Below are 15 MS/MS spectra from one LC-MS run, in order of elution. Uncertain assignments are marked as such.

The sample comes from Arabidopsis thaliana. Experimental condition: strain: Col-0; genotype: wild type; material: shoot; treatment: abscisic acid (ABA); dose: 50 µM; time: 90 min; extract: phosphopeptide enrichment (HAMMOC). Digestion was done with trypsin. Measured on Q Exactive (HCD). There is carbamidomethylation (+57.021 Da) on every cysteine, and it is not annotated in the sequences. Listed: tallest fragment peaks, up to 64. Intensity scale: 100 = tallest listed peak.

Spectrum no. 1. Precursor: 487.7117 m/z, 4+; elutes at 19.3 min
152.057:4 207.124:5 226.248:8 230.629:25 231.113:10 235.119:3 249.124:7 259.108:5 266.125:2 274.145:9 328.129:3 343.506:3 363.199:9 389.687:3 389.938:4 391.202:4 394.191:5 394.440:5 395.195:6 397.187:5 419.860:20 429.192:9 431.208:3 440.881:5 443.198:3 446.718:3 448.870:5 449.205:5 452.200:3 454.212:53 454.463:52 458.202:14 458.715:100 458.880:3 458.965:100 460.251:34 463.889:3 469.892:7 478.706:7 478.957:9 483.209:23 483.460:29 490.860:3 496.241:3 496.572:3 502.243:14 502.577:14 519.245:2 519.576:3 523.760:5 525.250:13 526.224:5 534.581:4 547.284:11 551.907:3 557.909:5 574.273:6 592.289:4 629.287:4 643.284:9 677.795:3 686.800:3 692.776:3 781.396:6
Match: EFS[Phospho]PSHHHQPHSPSTR (85%); or EFSPS[Phospho]HHHQPHSPSTR (15%)
Fragment ions (best match):
- 230.629: y4++
- 249.124: a2
- 259.108: b2-H2O
- 274.145: y5++
- 363.199: y3
- 391.202: y7++
- 395.195: y10+++
- 440.881: y11+++
- 446.718: y8-NH3++
- 460.251: y4
- 469.892: y12+++
- 483.209: parent-H2O++++
- 483.460: parent-NH3++++
- 502.243: y13+++
- 502.577: y13+++ isotope
- 523.760: y9++
- 547.284: y5
- 557.909: y14+++
- 592.289: y10++
- 781.396: y7

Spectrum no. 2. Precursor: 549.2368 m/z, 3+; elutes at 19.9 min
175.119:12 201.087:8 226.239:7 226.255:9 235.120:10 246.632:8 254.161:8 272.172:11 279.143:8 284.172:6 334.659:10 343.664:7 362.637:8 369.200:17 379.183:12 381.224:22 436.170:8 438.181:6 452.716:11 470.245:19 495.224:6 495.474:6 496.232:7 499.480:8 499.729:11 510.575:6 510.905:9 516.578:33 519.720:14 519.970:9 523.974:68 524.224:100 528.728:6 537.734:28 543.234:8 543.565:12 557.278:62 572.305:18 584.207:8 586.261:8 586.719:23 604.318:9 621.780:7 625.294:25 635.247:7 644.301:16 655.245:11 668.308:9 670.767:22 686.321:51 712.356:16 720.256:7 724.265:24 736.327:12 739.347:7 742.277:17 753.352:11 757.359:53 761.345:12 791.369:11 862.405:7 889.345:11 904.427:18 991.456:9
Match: KS[Phospho]SSNASFAESTGHR (55%); or KSS[Phospho]SNASFAESTGHR (25%); or KSSS[Phospho]NASFAESTGHR (15%)
Fragment ions (best match):
- 175.119: y1
- 201.087: internal-AE
- 279.143: y5++
- 334.659: y6-H2O++
- 343.664: y6++
- 362.637: b7-H2O++
- 369.200: y3
- 379.183: y7++
- 436.170: b8-H2O++
- 452.716: y8++
- 470.245: y4
- 496.232: y9++
- 516.578: parent-H3PO4+++
- 543.234: parent-H2O+++
- 543.565: parent-NH3+++
- 557.278: y5
- 584.207: b5
- 644.301: b7-H3PO4
- 655.245: b6
- 668.308: y6-H2O
- 686.321: y6
- 724.265: b7-H2O
- 739.347: y7-H2O
- 742.277: b7
- 757.359: y7
- 791.369: b8-H3PO4
- 862.405: b9-H3PO4
- 889.345: b8
- 904.427: y8
- 991.456: y9

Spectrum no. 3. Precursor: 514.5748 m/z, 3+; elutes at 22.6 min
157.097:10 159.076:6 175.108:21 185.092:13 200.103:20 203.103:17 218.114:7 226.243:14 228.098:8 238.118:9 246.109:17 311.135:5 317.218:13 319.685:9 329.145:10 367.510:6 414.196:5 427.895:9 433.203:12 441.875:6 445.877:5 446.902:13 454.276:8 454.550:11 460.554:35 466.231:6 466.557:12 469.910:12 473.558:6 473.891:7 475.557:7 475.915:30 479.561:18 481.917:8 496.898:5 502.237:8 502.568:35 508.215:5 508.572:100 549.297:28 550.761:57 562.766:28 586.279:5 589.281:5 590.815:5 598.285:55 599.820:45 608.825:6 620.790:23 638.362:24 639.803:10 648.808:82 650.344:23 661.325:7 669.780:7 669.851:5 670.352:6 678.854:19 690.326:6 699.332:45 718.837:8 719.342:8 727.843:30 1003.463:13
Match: SGTTAYRS[Phospho]PSHGLK (99%)
Fragment ions:
- 157.097: internal-PS-CO
- 159.076: internal-GT
- 175.108: internal-TT-CO
- 185.092: internal-PS
- 203.103: internal-TT
- 218.114: a3
- 228.098: b3-H2O
- 246.109: b3
- 317.218: y3
- 319.685: y6++
- 329.145: b4-H2O
- 454.276: y4
- 466.557: y12+++
- 481.917: parent-H3PO4+++
- 508.572: parent-H2O+++
- 549.297: y10-H3PO4++
- 562.766: y9++
- 589.281: y10-H2O++
- 598.285: y10++
- 599.820: y11-H3PO4++
- 638.362: y6
- 639.803: y11-H2O++
- 648.808: y11++
- 650.344: y12-H3PO4++
- 678.854: y13-H3PO4++
- 690.326: y12-H2O++
- 699.332: y12++
- 718.837: y13-H2O++
- 719.342: b7-H2O
- 727.843: y13++

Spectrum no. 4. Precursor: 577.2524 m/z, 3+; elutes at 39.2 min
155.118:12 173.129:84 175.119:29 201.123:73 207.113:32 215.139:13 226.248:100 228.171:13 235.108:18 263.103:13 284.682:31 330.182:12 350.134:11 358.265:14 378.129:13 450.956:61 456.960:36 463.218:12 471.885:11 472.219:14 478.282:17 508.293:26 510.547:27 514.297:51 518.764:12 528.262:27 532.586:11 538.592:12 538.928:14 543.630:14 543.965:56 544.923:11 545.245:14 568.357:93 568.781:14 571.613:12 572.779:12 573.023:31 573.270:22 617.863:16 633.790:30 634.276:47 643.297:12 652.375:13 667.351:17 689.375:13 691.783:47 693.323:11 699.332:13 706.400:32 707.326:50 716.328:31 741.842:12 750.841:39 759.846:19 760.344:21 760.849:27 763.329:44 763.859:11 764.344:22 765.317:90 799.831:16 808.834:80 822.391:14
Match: LSFDDSDQSS[Phospho]PPAKR (75%); or LSFDDSDQS[Phospho]SPPAKR (25%)
Fragment ions (best match):
- 173.129: a2
- 175.119: y1
- 201.123: b2
- 284.682: y5++
- 330.182: b3-H2O
- 350.134: internal-SFD
- 378.129: internal-FDD
- 463.218: b4
- 510.547: y13+++
- 568.357: y5
- 634.276: y11++
- 691.783: y12++
- 716.328: y13-H3PO4++
- 759.846: y14-H3PO4++
- 760.344: y14-H3PO4++ isotope
- 760.849: y14-H3PO4++ 2nd isotope
- 765.317: y13++
- 799.831: y14-H2O++
- 808.834: y14++
- 822.391: y7

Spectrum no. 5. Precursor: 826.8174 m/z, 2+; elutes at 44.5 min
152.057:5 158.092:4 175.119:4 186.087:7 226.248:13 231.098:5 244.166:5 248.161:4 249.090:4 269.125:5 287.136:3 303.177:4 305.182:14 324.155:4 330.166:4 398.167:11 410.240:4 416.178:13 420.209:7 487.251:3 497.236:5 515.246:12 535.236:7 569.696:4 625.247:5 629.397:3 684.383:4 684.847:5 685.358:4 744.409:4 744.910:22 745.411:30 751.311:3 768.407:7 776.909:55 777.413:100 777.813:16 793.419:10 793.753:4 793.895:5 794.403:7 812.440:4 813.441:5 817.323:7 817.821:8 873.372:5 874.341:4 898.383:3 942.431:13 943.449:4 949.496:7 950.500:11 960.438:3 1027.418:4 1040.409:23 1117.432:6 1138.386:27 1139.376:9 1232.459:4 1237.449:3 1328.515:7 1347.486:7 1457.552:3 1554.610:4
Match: NATEVPS[Phospho]PDYS[Phospho]QGK (80%); or NATEVPS[Phospho]PDY[Phospho]SQGK (10%)
Fragment ions (best match):
- 158.092: a2
- 186.087: b2
- 269.125: b3-H2O
- 287.136: b3
- 330.166: internal-TEV
- 398.167: b4-H2O
- 416.178: b4
- 487.251: a5
- 497.236: b5-H2O
- 515.246: b5
- 569.696: y9++
- 874.341: y7
- 1040.409: y9-H3PO4
- 1138.386: y9
- 1237.449: y10

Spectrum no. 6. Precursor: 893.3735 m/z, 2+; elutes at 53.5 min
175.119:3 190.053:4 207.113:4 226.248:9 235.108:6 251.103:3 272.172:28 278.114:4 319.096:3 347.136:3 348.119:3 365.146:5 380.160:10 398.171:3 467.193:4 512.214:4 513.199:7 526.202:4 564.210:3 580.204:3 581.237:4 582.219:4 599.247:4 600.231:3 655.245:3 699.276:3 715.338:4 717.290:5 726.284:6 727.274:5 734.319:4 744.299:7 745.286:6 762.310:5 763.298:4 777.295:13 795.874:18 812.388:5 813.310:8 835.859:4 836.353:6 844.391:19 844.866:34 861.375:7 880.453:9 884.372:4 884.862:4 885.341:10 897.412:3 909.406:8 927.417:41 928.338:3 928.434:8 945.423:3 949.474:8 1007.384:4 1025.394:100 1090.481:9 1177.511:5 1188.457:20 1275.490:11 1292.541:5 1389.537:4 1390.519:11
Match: [Acetyl]-M[Oxidation]EYEKS[Phospho]PTATTFSR (85%)
Fragment ions:
- 175.119: y1
- 190.053: b1
- 319.096: b2
- 844.391: parent-H3PO4++
- 861.375: parent-CH4SO++
- 880.453: y8
- 884.372: parent-H2O++
- 884.862: parent-NH3++
- 949.474: y9-H3PO4

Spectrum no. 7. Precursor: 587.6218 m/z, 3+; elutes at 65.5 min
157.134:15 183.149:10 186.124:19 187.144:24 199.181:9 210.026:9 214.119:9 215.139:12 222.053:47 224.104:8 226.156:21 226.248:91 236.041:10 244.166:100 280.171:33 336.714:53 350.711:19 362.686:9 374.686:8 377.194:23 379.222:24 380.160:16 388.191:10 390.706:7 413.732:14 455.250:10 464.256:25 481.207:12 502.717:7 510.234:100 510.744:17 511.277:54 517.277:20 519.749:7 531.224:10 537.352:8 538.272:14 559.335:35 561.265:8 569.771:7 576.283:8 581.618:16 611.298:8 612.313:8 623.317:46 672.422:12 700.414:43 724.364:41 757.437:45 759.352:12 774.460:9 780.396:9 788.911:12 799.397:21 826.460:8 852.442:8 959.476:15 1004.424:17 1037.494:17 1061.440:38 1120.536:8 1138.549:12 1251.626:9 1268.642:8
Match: S[Phospho]PTVHTGDSVIFRHK (35%); or SPTVHTGDS[Phospho]VIFRHK (10%)
Fragment ions (best match):
- 350.711: y5++
- 531.224: b10++
- 581.618: parent-H2O+++
- 612.313: b12-H3PO4++
- 700.414: y5
- 788.911: y14-NH3++
- 1061.440: b10

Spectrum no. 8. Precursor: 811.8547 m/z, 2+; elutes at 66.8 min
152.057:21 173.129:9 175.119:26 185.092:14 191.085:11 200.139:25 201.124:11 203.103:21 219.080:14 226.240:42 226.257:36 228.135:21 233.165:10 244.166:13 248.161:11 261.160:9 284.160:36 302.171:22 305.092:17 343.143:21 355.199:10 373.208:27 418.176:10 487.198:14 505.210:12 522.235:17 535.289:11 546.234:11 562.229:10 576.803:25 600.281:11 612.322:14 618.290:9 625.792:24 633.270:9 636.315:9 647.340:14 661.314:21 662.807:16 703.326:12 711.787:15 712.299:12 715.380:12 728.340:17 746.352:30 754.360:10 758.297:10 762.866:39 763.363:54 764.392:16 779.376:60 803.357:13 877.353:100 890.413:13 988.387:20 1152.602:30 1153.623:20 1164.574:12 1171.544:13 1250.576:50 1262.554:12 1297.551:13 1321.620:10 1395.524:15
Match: LSCGSLQPM[Oxidation]AS[Phospho]FKT (98%)
Fragment ions:
- 173.129: a2
- 201.124: b2
- 248.161: y2
- 305.092: internal-SCG
- 343.143: b3-H2O
- 418.176: b4
- 487.198: b5-H2O
- 505.210: b5
- 535.289: y5-H3PO4
- 562.229: y4
- 600.281: b6-H2O
- 618.290: b6
- 633.270: y5
- 662.807: y12-H3PO4++
- 711.787: y12++
- 728.340: b7-H2O
- 746.352: b7
- 758.297: internal-PM[Oxidation]AS[Phospho]FK
- 762.866: parent-H3PO4++
- 763.363: parent-H3PO4++ isotope
- 779.376: y7-H3PO4
- 877.353: y7
- 988.387: y8-NH3
- 1164.574: y11-H3PO4
- 1262.554: y11

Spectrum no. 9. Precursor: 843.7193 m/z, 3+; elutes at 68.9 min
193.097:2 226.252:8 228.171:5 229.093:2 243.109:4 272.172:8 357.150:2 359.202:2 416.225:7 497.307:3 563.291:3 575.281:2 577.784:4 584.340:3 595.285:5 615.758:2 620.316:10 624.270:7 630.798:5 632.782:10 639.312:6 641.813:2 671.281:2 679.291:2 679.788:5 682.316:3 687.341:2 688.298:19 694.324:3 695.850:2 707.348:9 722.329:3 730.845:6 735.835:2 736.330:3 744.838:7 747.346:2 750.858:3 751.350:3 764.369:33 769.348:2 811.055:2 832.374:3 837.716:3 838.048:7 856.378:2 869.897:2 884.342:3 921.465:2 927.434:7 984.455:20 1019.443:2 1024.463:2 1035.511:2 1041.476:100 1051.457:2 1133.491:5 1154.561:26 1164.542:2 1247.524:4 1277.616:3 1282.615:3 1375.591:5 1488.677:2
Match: VKS[Phospho]SLSSSYNNQIGGYGSGFGSPR (65%); or VKSS[Phospho]LSSSYNNQIGGYGSGFGSPR (30%)
Fragment ions (best match):
- 228.171: b2
- 229.093: internal-NN
- 243.109: internal-NQ
- 272.172: y2
- 357.150: internal-NNQ
- 359.202: y3
- 416.225: y4
- 497.307: b5-H3PO4
- 563.291: y5
- 575.281: b11-H3PO4++
- 577.784: y12++
- 584.340: b6-H3PO4
- 595.285: b5
- 615.758: b11-NH3++
- 620.316: y6
- 624.270: b11++
- 639.312: b12-H3PO4++
- 641.813: y13++
- 679.291: b12-H2O++
- 679.788: b12-NH3++
- 682.316: b6
- 688.298: b12++
- 695.850: b13-H3PO4++
- 707.348: y7
- 735.835: b13-H2O++
- 736.330: b13-NH3++
- 744.838: b13++
- 747.346: y8-NH3
- 764.369: y8
- 769.348: b7
- 811.055: parent-H3PO4+++
- 837.716: parent-H2O+++
- 838.048: parent-NH3+++
- 856.378: b8
- 921.465: b9-H3PO4
- 927.434: y9
- 984.455: y10
- 1019.443: b9
- 1035.511: b10-H3PO4
- 1041.476: y11
- 1133.491: b10
- 1154.561: y12
- 1247.524: b11
- 1277.616: b12-H3PO4
- 1282.615: y13
- 1375.591: b12
- 1488.677: b13

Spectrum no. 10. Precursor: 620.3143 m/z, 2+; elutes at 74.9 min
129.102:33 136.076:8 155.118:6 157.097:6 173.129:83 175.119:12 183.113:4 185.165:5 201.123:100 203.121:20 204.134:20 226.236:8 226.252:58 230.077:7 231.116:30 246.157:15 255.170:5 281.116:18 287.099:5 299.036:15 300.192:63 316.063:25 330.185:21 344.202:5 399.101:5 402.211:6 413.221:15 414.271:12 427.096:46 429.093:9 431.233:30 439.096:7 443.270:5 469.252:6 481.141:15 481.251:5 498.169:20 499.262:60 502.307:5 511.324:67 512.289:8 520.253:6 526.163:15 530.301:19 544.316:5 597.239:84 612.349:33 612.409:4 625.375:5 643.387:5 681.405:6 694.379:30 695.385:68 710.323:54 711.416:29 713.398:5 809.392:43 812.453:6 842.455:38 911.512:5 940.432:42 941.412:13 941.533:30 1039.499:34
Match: TVVMVLPSS[Phospho]AR (65%); or TVVMVLPS[Phospho]SAR (35%)
Fragment ions (best match):
- 173.129: a2
- 175.119: y1
- 183.113: b2-H2O
- 201.123: b2
- 203.121: internal-VM-CO
- 231.116: internal-VM
- 246.157: y2
- 300.192: b3
- 330.185: internal-VVM
- 344.202: internal-MVL
- 402.211: y4-H3PO4
- 413.221: b4-H2O
- 431.233: b4
- 443.270: internal-VMVL
- 499.262: y5-H3PO4
- 502.307: a5
- 512.289: b5-H2O
- 520.253: y9++
- 530.301: b5
- 597.239: y5
- 612.349: y6-H3PO4
- 625.375: b6-H2O
- 643.387: b6
- 710.323: y6
- 711.416: y7-H3PO4
- 809.392: y7
- 842.455: y8-H3PO4
- 940.432: y8
- 1039.499: y9

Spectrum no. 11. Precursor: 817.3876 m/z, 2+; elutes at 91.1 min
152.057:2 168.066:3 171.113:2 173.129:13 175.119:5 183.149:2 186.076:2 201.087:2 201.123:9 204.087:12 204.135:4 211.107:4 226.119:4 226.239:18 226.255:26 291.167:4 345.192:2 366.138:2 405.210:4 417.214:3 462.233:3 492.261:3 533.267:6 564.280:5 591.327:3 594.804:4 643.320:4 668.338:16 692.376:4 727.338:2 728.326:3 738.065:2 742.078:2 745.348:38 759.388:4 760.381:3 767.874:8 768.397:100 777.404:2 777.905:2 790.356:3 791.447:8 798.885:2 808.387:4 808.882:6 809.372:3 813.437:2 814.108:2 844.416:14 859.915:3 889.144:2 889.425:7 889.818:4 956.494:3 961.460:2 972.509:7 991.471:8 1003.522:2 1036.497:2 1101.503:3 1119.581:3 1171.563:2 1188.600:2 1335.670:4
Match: SIFS[Phospho]FKVPDQNSGK (99%)
Fragment ions:
- 173.129: a2
- 201.123: b2
- 204.135: y2
- 291.167: y3
- 405.210: y4
- 417.214: b4-H3PO4
- 533.267: y5
- 564.280: b5-H3PO4
- 594.804: y11-H3PO4++
- 668.338: y12-H3PO4++
- 692.376: b6-H3PO4
- 727.338: y7-H2O
- 728.326: y7-NH3
- 745.348: y7
- 768.397: parent-H3PO4++
- 790.356: b6
- 791.447: b7-H3PO4
- 808.387: parent-H2O++
- 808.882: parent-H2O++ isotope
- 844.416: y8
- 889.425: b7
- 972.509: y9
- 1003.522: b9-H3PO4
- 1101.503: b9
- 1119.581: y10
- 1188.600: y11-H3PO4
- 1335.670: y12-H3PO4

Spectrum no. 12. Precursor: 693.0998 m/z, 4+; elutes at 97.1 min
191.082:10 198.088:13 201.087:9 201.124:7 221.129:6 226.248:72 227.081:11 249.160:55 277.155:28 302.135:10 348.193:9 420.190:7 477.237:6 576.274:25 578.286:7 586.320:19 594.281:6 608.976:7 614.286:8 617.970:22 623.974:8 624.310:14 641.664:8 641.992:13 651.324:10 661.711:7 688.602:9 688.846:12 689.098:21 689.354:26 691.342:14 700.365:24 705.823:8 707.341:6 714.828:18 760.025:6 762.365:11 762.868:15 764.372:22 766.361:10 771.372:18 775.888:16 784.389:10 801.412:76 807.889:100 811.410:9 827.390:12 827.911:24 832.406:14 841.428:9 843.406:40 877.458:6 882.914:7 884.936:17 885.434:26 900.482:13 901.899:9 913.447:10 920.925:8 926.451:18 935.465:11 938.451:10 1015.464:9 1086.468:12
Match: GRLS[Phospho]PIQPSHGMSILNTVTNGPDGLK (85%)
Fragment ions:
- 586.320: y6
- 623.974: b17+++
- 624.310: b17+++ isotope
- 688.602: parent-H2O++++
- 688.846: parent-NH3++++
- 689.098: parent-NH3++++ isotope
- 689.354: y20+++
- 700.365: y7
- 705.823: b13-H2O++
- 714.828: b13++
- 762.365: b14-H2O++
- 762.868: b14-NH3++
- 771.372: b14++
- 784.389: y8-NH3
- 801.412: y8
- 827.911: b15++
- 832.406: b7
- 877.458: y17++
- 884.936: b16++
- 885.434: b16++ isotope
- 900.482: y9
- 926.451: b17-H2O++
- 935.465: b17++

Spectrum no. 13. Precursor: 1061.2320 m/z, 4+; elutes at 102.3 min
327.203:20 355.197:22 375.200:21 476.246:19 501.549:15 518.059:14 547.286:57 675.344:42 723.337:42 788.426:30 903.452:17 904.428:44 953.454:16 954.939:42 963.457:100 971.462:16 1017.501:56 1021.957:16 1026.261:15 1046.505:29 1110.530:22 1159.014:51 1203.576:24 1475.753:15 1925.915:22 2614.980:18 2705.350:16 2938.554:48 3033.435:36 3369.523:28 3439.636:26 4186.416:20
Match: TAS[Phospho]IPGENVVHM[Oxidation]SEEQVVNAQPPVGENEWNDIQATEAR (35%); or TASIPGENVVHM[Oxidation]S[Phospho]EEQVVNAQPPVGENEWNDIQATEAR (35%); or T[Phospho]ASIPGENVVHM[Oxidation]SEEQVVNAQPPVGENEWNDIQATEAR (20%)
Fragment ions (best match):
- 327.203: internal-QVV
- 355.197: b4-H3PO4
- 375.200: y3
- 476.246: y4
- 547.286: y5
- 675.344: y6
- 788.426: y7
- 903.452: y8
- 953.454: b18-H3PO4++
- 954.939: y17-NH3++
- 963.457: y17++
- 1017.501: y9
- 1159.014: b21++
- 1203.576: y10
- 1925.915: y17

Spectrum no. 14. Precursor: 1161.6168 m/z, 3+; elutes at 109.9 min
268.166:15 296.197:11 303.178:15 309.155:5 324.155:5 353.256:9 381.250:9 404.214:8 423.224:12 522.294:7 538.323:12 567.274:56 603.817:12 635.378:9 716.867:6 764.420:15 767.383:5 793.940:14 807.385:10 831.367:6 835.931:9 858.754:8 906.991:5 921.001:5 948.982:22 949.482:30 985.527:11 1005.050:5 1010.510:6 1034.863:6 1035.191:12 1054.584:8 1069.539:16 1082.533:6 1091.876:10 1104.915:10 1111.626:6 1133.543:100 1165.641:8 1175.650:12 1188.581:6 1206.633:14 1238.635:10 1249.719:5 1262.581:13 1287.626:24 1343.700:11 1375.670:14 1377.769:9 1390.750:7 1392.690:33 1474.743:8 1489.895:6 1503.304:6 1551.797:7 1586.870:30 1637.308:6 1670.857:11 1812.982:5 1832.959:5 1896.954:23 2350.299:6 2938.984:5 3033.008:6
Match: VAPIPPS[Phospho]PVKVPQPVPEPVVLEPPQM[Oxidation]FVDQR (90%)
Fragment ions:
- 268.166: b3
- 296.197: internal-PVV
- 303.178: y2
- 324.155: internal-PEP
- 353.256: a4
- 381.250: b4
- 423.224: internal-PVPE
- 522.294: internal-PEPVV
- 538.323: internal-PVVLE
- 567.274: y9++
- 635.378: internal-PEPVVL
- 793.940: b15++
- 835.931: y14++
- 906.991: b17++
- 948.982: y16++
- 949.482: y16++ isotope
- 1005.050: b19++
- 1054.584: b20++
- 1069.539: y9-CH4SO
- 1104.915: y29+++
- 1133.543: y9
- 1165.641: b11
- 1175.650: b22++
- 1262.581: y10
- 1375.670: y11
- 1390.750: b13
- 1474.743: y12
- 1551.797: y27++
- 1586.870: b15
- 1670.857: y14
- 1812.982: b17
- 1832.959: y16-CH4SO
- 1896.954: y16
- 2350.299: b22

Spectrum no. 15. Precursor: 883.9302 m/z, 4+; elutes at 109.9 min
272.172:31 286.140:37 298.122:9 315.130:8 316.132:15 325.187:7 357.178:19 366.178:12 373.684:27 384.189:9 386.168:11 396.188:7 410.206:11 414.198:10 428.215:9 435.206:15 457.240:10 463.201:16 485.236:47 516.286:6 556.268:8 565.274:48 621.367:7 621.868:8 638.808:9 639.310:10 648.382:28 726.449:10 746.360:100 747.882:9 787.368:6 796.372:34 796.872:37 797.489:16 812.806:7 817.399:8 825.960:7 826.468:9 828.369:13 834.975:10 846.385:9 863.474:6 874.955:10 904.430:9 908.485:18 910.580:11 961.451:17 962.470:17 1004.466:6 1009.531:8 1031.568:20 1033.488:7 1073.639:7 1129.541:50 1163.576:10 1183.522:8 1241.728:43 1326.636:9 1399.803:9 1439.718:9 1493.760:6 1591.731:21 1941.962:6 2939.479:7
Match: DAVAGAPINVTGSASGSNSATIPSMFPAGSAPPLS[Phospho]PR (90%)
Fragment ions:
- 272.172: y2
- 286.140: b3
- 298.122: internal-PSM-H2O
- 316.132: internal-PSM
- 325.187: internal-PIN
- 357.178: b4
- 373.684: y6++
- 384.189: internal-PAGSA
- 396.188: b5-H2O
- 414.198: b5
- 457.240: a6
- 463.201: internal-PSMF
- 485.236: b6
- 516.286: y11-H3PO4++
- 556.268: y11-H2O++
- 565.274: y11++
- 638.808: y12++
- 639.310: y12++ isotope
- 648.382: y6-H3PO4
- 746.360: y6
- 787.368: y15-H2O++
- 796.372: y15++
- 796.872: y15++ isotope
- 817.399: y7
- 863.474: y9-H3PO4
- 904.430: y8
- 908.485: b10
- 961.451: y9
- 1009.531: b11
- 1031.568: y11-H3PO4
- 1129.541: y11
- 1493.760: y15-H3PO4
- 1591.731: y15
- 1941.962: b22